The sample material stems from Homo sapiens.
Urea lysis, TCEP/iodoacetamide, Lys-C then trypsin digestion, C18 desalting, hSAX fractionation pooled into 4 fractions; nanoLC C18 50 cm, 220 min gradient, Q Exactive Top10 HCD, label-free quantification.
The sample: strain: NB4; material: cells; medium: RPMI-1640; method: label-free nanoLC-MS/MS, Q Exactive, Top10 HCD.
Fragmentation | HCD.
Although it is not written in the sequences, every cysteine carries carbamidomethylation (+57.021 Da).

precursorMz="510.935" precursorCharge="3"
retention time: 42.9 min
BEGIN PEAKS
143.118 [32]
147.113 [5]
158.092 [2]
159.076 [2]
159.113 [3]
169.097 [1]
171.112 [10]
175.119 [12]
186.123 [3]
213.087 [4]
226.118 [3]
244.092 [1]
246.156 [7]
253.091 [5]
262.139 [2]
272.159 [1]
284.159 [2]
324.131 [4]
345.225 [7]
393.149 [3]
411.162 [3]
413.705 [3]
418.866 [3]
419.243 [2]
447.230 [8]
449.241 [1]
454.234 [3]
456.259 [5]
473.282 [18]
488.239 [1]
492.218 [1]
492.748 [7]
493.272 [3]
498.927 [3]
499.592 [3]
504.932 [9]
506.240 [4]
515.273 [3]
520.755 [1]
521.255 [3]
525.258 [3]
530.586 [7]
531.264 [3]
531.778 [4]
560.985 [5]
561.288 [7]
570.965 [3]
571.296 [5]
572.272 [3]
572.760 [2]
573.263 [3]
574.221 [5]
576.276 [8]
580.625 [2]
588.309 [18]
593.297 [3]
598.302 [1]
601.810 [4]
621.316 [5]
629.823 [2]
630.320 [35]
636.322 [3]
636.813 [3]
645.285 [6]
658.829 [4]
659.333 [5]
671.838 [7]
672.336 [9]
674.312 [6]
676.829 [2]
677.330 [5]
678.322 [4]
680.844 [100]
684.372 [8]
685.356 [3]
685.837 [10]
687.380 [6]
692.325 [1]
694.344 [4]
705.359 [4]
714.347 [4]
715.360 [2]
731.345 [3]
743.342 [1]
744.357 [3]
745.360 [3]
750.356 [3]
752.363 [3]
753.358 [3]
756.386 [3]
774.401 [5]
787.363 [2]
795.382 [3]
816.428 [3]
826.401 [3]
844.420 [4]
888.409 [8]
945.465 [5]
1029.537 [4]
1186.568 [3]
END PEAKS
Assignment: GLTGTREEVDQVAR
Reliability: near certain
Lower-ranked matches: n/a
Formula: C62H107N21O24; Explained intensity: 55%; From protein: Protein SCO1 homolog, mitochondrial (SCO1, O75880); Organism: Homo sapiens; Residues whose order the peaks leave open: G1-L2, T5-R6
What each peak is: a2 at 143.118 | y1-NH3 at 158.092 | internal TG at 159.076 | b2 at 171.112 | y1 at 175.119 | internal DQ at 244.092 | y2 at 246.156 | b3 at 272.159 | y3 at 345.225 | b8-H2O^2+ at 413.705 | y12^3+ at 454.234 | y4-NH3 at 456.259 | y4 at 473.282 | parent-H2O^3+ at 504.932 | b10-H2O^2+ at 520.755 | y5 at 588.309 | y10-NH3^2+ at 593.297 | y10^2+ at 601.810 | y11-H2O^2+ at 621.316 | y11^2+ at 630.320 | y12-H2O^2+ at 671.838 | y12-NH3^2+ at 672.336 | y12^2+ at 680.844 | y6 at 687.380 | y7 at 816.428 | b8-H2O at 826.401 | b8 at 844.420 | y8 at 945.465 | b11 at 1186.568